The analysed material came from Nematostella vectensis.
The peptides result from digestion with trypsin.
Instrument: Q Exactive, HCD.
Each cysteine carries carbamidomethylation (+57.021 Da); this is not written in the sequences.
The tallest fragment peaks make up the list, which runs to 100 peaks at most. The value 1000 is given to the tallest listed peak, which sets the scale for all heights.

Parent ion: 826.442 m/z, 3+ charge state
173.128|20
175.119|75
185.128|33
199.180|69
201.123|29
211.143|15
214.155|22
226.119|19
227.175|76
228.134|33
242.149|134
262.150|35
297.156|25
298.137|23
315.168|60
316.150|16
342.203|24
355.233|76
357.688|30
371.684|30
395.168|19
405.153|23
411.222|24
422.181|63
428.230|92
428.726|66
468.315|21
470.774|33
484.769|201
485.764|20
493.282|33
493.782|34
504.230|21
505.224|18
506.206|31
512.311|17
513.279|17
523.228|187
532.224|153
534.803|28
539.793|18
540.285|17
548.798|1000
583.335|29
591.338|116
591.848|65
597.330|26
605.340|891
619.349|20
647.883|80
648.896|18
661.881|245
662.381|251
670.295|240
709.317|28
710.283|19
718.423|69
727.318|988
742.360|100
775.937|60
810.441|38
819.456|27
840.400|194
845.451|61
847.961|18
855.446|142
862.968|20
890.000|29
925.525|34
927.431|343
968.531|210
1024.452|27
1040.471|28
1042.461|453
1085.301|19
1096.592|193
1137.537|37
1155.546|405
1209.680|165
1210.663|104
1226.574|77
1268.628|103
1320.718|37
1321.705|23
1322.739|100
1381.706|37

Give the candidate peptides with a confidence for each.
ADAHHPLLIQLILDSLGFTCSR (prob. 0.90)

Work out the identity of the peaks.
y1 175.119
y2 262.150
y3 422.181
y4 523.228
y5 670.295
y6 727.318
y7 840.400
y8 927.431
y9 1042.461
y10 1155.546
y11 1268.628
y12 1381.706
b4 395.168
b5 532.224
b7 742.360
b7++ 371.684
b8 855.446
b8++ 428.230
b9 968.531
b9++ 484.769
b10 1096.592
b10++ 548.798
b11 1209.680
b11++ 605.340
b12++ 661.881
b13++ 718.423
b14++ 775.937
b15++ 819.456
y3-NH3 405.153
y4-NH3 506.206
y9-H2O 1024.452
y10-H2O 1137.537
b10-H2O++ 539.793
b10-NH3++ 540.285
b15-H2O++ 810.441
a5 504.230
int SL-CO 173.128
int LL-CO 199.180
int SL 201.123
int PL 211.143
int IQ-CO 214.155
int LL 227.175
int IQ 242.149
int LDS-H2O 298.137
int LDS 316.150
int ILD 342.203
int LIQ 355.233
int LLIQ 468.315
b12++ isotope 662.381

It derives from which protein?
Aspartyl aminopeptidase (NEMVEDRAFT_v1g238321, A7RHL4), residues 209 to 230.